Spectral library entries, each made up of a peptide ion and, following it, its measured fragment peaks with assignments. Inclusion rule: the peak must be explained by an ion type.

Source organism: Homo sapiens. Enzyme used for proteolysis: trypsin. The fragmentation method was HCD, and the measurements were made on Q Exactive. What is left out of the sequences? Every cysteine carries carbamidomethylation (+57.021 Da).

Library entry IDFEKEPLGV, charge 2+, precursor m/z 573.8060
84.045 7 imm(E-18)
84.081 12 imm(K-17)
86.097 100 imm(L/I)
88.040 2 imm(D)
102.055 5 imm(E)
118.087 17 y1
120.081 40 imm(F)
143.118 5 internal LG-28
157.098 2 y2-18
171.113 6 internal LG
175.108 10 y2
183.149 3 internal PL-28
201.123 14 a2
211.144 4 internal PL
229.118 14 b2
240.134 4 internal EK-18
249.122 3 internal FE-28
258.145 5 internal EK
277.119 2 internal FE
348.192 3 a3
385.245 11 y4
392.148 1 internal DFE
468.283 2 internal KEPL
514.287 2 y5
534.255 6 internal FEKE
642.385 5 y6
762.368 3 b6
771.423 3 y7
859.417 2 b7
918.492 6 y8
1033.523 4 y9
Est. probability: 0.99

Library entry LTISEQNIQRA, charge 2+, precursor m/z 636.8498
101.071 10 imm(Q)
102.055 5 imm(E)
173.129 16 internal IS-28
183.113 3 internal IS-18
187.144 44 a2
189.087 2 internal SE-28
197.128 20 b2-18
201.123 11 internal IS
215.139 40 b2
217.082 4 internal SE
228.134 2 internal NI
240.098 3 internal EQ-18
242.149 3 internal IQ
246.156 14 y2
258.107 2 internal EQ
284.161 4 internal TIS-18
302.173 3 internal TIS
310.212 13 b3-18
345.141 3 internal SEQ
356.196 2 internal QNI
357.187 3 y3-17
374.214 19 y3
397.244 3 b4-18
415.254 2 b4
487.299 11 y4
521.270 2 y9-17^2+
529.786 2 y9^2+
584.310 2 y5-17
601.342 21 y5
712.376 5 y6-17
729.400 33 y6
840.426 4 y7-18
858.443 27 y7
927.462 6 y8-18
928.451 10 y8-17
945.474 100 y8
1041.538 4 y9-17
1058.560 38 y9
1142.569 2 y10-17
1159.604 8 y10
Est. probability: 0.99